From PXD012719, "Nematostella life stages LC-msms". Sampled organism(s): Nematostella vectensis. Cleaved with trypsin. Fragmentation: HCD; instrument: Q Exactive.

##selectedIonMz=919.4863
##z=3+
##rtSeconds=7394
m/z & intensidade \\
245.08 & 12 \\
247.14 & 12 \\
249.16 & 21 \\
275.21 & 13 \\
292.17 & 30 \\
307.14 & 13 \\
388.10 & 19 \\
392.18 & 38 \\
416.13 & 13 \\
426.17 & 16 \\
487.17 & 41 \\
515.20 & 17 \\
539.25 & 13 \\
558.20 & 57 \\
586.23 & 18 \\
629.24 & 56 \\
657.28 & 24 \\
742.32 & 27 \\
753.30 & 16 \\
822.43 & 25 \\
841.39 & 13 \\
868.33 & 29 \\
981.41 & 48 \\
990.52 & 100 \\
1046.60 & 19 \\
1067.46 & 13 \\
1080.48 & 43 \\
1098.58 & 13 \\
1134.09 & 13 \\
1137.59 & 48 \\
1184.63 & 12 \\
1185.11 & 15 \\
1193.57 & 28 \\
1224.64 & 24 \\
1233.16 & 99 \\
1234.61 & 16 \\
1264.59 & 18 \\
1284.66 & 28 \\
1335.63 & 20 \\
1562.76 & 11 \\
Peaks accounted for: 275.21 [y2] | 1224.64 [y10] | 1098.58 [y19++] | 1134.09 [y20++] | 1184.63 [y21++] | 1233.16 [y22++] | 292.17 [b2] | 822.43 [b15-H2O++]
Best candidate: YKPTAAEITSENVKEFVQAFLDKK
Estimated probability: 90%
Modifications: none
Chemical formula: C126H198N30O39
Monoisotopic mass: 2755.4432 Da
Mass error: -2.2 ppm
Share of listed intensity explained: 21%
Bond coverage: 6 of 23
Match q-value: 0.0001
Taxon: Nematostella vectensis
Precursor neutral mass: 2755.437 Da
Order not shown by the fragments: Y1-K2, A6-K14, E15-D22